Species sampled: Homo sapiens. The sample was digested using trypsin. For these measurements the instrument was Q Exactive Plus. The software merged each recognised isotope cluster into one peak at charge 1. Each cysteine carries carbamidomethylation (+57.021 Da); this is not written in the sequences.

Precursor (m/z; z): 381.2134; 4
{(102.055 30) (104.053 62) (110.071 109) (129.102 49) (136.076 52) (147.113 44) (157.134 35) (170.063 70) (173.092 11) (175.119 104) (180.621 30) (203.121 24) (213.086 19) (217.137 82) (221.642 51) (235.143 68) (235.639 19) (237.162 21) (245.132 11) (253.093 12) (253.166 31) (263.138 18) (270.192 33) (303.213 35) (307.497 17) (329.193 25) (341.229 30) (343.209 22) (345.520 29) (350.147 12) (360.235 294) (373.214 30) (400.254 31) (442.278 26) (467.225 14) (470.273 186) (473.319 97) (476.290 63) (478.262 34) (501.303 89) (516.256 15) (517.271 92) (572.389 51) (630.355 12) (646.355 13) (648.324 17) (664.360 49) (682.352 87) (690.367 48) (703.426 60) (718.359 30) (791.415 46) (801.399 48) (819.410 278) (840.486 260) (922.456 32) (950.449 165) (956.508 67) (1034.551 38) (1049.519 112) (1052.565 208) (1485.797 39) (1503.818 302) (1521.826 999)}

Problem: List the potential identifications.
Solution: LRAEPDHMVLGKR, 99%

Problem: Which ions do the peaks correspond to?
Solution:
Imm-E	102.055
Imm-M	104.053
Imm-H	110.071
y1	175.119
y3^2	180.621
internal PD	213.086
b4^2	235.639
y4^2	237.162
internal DH	253.093
b2-NH3	253.166
b2	270.192
y2	303.213
b3	341.229
y3-NH3	343.209
internal PDH	350.147
y3	360.235
a4	442.278
b4	470.273
y4	473.319
y8^2	478.262
b9-H2O^2	516.256
y5	572.389
b6	682.352
y6	703.426
a7	791.415
b7-H2O	801.399
b7	819.410
y7	840.486
a8	922.456
b8	950.449
y9-H2O	1034.551
b9	1049.519
y9	1052.565
p	1521.826

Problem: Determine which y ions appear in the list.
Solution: y1, y2, y3, y4, y5, y6, y7, y8 and y9.

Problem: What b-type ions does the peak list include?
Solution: b2, b3, b4, b6, b7, b8 and b9.

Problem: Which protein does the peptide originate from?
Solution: Isoleucine--tRNA ligase, cytoplasmic (IARS1, P41252), residues 892 to 904.

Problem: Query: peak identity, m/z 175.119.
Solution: Identity of m/z 175.119: y1 - the last residue (R), charge 1+.